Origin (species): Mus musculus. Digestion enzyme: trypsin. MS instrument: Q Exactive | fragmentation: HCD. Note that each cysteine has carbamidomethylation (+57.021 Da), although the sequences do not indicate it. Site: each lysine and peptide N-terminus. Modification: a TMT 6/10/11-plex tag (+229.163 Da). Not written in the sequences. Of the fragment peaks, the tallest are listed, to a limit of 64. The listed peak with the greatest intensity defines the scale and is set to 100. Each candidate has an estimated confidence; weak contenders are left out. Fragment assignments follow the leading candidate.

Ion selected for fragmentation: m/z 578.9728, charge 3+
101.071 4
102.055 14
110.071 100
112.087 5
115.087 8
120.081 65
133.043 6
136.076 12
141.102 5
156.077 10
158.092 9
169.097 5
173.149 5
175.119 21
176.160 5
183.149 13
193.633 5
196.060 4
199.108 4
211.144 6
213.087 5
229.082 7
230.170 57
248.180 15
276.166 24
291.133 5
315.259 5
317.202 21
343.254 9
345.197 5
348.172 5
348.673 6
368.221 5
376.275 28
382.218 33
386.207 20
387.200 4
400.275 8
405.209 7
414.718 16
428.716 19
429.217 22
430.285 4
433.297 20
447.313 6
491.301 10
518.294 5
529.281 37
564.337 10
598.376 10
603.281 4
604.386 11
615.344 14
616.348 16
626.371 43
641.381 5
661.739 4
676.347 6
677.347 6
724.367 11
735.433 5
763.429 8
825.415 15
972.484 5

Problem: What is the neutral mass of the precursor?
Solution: Subtract 1.00728 from the m/z and multiply the result by 3: 1733.897 Da.

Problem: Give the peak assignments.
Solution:
| m/z | ion |
|---|---|
| 376.275 | y1 |
| 433.297 | y2 |
| 564.337 | y3 |
| 724.367 | y4 |
| 825.415 | y5 |
| 972.484 | y6 |
| 343.254 | b1 |
| 400.275 | b2 |
| 626.371 | b4 |
| 763.429 | b5 |
| 382.218 | b5^2 |
| 315.259 | a1 |
| 598.376 | a4 |
| 735.433 | a5 |
| 102.055 | imm. E |
| 110.071 | imm. H |
| 120.081 | imm. F |
| 133.043 | imm. C(cam) |
| 230.170 | tag ion |

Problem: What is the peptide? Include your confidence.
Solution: IGPEHFTCMGK - secure